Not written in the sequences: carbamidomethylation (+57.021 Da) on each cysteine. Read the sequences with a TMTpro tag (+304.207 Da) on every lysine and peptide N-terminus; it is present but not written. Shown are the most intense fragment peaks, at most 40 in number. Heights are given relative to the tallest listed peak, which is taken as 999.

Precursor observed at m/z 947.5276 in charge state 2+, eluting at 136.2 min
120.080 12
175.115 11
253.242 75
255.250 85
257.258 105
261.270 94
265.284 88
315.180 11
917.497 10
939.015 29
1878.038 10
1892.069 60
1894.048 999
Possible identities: {"VQNFLASQVPFPSR": "60%"}
Measured neutral mass: 1893.041 Da
Ions assigned: 120.080 is imm F, 917.497 is y8+, 939.015 is precursor-NH3++, 1894.048 is precursor+

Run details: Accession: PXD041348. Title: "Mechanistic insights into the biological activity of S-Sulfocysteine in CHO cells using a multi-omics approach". Sampled organism(s): Cricetulus griseus. The digestion used trypsin. Tandem mass spectra were obtained on timsTOF Pro.